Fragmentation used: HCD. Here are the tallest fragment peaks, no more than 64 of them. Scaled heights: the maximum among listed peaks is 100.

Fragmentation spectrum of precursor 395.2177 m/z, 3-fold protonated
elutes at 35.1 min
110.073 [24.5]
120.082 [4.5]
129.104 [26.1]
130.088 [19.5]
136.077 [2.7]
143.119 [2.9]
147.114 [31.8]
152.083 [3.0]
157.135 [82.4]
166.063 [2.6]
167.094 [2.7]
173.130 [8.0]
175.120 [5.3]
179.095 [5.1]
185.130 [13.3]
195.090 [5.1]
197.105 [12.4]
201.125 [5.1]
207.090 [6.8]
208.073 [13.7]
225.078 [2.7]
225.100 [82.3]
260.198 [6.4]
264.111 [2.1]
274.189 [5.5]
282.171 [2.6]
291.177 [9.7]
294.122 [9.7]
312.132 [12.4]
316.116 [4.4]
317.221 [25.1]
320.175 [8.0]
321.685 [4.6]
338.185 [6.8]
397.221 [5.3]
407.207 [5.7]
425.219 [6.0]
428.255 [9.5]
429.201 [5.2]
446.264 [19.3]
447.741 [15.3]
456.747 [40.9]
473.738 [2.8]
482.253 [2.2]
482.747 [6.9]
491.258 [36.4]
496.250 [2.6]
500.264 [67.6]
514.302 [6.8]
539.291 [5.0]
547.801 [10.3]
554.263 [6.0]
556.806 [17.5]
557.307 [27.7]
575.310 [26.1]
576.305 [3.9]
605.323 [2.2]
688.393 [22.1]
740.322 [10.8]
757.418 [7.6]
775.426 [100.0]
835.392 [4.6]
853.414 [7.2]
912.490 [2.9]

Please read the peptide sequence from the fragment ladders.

The precursor ion (m/z 395.2177, charge 3+) has a neutral mass of 1182.631 Da.

We read the y series from the C-terminus, starting from water plus a proton (19.018):
y1 147.114: +128.096 = K
y2 260.198: +113.084 = L/I
y3 317.221: +57.023 = G
y4 446.264: +129.043 = E
y5 575.310: +129.046 = E
y6 688.393: +113.083 = L/I
y7 775.426: +87.033 = S
y8 912.490: +137.064 = H
Intact peptide (MH+) less the final y ion: 271.15 = a gap of unknown composition

We read the b series from the N-terminus, starting from a proton (1.007):
b2 185.130: +184.123 = a gap, perhaps A + L/I
b? 496.250: +311.120 = a gap of unknown composition

Between the cleavages of b 185.130 and y 912.490, by the precursor mass: 87.03 = S

These singly charged ions give only part of the sequence: [gap 184.123]SHSLEEGLK. Any L could be I.

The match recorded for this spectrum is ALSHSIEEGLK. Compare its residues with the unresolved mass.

The gap of 184.123 is AL, calculated 184.121.
The whole peptide comes to 1182.624 Da, against 1182.631 measured.

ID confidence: confident, 99%
Assignments: 775.426: y7, 157.135: a2, 225.100: SH internal, 500.264: y9^2, 456.747: y8^2, 491.258: y9-H2O^2, 147.114: y1, 129.104: y1-H2O, 575.310: y5, 317.221: y3, 110.073: Imm-H, 688.393: y6, 130.088: y1-NH3, 446.264: y4, 556.806: y10^2, 447.741: y8-H2O^2, 185.130: b2, 197.105: SH-CO internal, 312.132: SHS internal, 547.801: y10-H2O^2, 294.122: SHS-H2O internal, 428.255: y4-H2O, 173.130: LS-CO internal, 320.175: LSH-H2O internal, 757.418: y7-H2O, 338.185: LSH internal, 207.090: SH-H2O internal, 260.198: y2, 425.219: LSHS internal, 429.201: IEEG internal, 201.125: LS internal, 316.116: EEG internal, 912.490: y8, 496.250: b5